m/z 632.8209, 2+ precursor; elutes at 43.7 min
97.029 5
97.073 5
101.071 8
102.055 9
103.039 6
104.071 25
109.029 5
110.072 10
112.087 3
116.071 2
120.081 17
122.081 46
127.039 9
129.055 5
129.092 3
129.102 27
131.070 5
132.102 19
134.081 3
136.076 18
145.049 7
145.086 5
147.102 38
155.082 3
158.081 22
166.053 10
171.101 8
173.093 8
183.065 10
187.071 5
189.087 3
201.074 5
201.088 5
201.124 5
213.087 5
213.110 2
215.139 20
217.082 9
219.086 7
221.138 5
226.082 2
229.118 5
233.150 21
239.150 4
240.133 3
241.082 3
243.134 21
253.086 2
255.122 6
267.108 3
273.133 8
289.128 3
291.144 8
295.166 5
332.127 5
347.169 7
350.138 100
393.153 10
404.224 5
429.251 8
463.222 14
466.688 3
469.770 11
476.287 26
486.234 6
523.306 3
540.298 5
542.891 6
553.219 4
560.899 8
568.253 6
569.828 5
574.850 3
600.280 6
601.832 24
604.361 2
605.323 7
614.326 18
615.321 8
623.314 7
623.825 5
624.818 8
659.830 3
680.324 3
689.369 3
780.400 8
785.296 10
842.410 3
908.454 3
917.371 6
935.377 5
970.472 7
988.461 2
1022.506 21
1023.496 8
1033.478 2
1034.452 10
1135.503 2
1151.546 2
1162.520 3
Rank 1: IENQNSRQYL (highly likely)
Modifications: none; Elemental formula: C53H85N17O19; Backbone bonds with an ion: 7 of 9; Neutral mass: 1263.627 Da; Order not fixed by the main ion series: N5-R7
What each peak is:
ion	m/z
y1	132.102
y2	295.166
y6	780.400
y7	908.454
y8	1022.506
y9	1151.546
b2	243.134
b7	842.410
b8	970.472
a2	215.139
Imm-Q	101.071
Imm-E	102.055
Imm-R-NH3	112.087
Imm-Y	136.076

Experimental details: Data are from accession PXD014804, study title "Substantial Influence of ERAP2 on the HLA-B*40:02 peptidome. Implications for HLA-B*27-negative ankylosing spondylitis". Material from Homo sapiens was analysed. Experimental condition: strain: HMy2.C1R transfected with HLA-B*40:02; material: B lymphoblastoid cells; extract: HLA class I-bound peptides (W6/32 immunoaffinity, acid elution). Peptides analyzed as is, no protease digest. Fragmentation was carried out by HCD, with Q Exactive as the instrument.